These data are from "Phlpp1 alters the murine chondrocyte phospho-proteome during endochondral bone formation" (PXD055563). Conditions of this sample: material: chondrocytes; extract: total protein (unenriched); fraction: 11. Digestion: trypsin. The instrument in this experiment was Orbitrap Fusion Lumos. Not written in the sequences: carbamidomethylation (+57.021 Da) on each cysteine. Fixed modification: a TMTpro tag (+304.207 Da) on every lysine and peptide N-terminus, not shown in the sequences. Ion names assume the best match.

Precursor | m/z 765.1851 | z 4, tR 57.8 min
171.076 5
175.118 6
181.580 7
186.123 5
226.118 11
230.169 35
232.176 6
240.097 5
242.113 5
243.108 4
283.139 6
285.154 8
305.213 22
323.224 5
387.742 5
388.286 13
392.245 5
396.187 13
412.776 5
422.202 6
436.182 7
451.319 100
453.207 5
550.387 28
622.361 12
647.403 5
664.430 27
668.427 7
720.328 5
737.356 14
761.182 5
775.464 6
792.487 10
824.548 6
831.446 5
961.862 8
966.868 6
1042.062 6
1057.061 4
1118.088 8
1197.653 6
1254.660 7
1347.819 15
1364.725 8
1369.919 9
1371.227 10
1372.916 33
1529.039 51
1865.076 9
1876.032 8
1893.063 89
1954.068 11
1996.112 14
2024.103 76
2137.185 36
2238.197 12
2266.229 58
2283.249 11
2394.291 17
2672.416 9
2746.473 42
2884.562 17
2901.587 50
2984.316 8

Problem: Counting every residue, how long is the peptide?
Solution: It has 19 residues.

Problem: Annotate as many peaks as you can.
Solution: 451.319 = y1 | 550.387 = y2 | 664.430 = y3 | 792.487 = y4 | 392.245 = b1 | 824.548 = b2 | 412.776 = b2 2+ | 1893.063 = b12 | 2024.103 = b13 | 2137.185 = b14 | 2266.229 = b15 | 2394.291 = b16 | 1197.653 = b16 2+ | 1254.660 = b17 2+ | 647.403 = y3-NH3 | 775.464 = y4-NH3 | 1347.819 = b7-NH3 | 1876.032 = b12-NH3 | 1865.076 = a12 | 1996.112 = a13 | 226.118 = int. PQ | 243.108 = int. QN | 305.213 = whole tag

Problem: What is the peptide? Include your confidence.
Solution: SKPVTSRPQSSEMLEQNVK
P(correct): 0.99

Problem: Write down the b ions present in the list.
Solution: b1, b2, b12, b13, b14, b15, b16 and b17.

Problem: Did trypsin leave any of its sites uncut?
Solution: No, none.

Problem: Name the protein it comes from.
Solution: NADH dehydrogenase (Ubiquinone) flavoprotein 3 (Ndufv3, Q91WP8), residues 245 to 263.